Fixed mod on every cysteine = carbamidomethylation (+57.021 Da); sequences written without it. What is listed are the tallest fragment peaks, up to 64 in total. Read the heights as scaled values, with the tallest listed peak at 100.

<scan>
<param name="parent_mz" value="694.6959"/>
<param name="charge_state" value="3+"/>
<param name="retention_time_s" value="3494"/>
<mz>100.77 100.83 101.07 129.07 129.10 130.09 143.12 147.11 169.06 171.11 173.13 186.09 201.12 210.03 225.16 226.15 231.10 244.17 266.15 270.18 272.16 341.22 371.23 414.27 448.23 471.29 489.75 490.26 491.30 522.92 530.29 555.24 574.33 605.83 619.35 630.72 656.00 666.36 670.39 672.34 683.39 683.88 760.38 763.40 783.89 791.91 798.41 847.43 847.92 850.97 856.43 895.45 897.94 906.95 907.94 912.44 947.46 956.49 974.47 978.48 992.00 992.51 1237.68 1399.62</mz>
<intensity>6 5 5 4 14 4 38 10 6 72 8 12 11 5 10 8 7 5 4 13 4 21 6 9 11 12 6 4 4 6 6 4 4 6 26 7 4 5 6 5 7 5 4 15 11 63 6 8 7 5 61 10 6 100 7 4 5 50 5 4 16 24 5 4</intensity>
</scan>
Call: VAVTEGCQPSRVQAQGPGLK, near certain
Calculated monoisotopic mass: 2081.0688 Da
Precursor mass error: -1.4 ppm
Bond coverage: 12 of 19
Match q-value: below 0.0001
Protein: Filamin-B (FLNB, O75369)
Residues: 1320-1339
Order not fixed by the main ion series: P9-Q13, A14-Q15, P17-L19
Peak identities: 101.07: Q immonium, 129.10: y1-H2O, 130.09: y1-NH3, 143.12: a2, 147.11: y1, 171.11: b2, 173.13: internal-VT-CO, 186.09: internal-QG, 201.12: internal-VT, 231.10: internal-TE, 270.18: b3, 272.16: internal-AVT, 371.23: b4, 414.27: y4, 471.29: y5, 619.35: y12(2+), 670.39: y7, 683.39: y13(2+), 763.40: y14(2+), 791.91: y15(2+), 847.43: y16-H2O(2+), 847.92: y16-NH3(2+), 856.43: y16(2+), 906.95: y17(2+), 956.49: y18(2+), 992.00: y19(2+), 992.51: y19(2+)+i

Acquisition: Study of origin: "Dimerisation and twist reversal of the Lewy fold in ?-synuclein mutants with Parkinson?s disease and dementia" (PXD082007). Derived from Homo sapiens. The sample: material: brain; extract: sarkosyl-insoluble fraction; clinical group: Parkinson's disease; method: label-free LC-MS/MS, Q Exactive Plus. Cleaved with trypsin. Fragmented using HCD.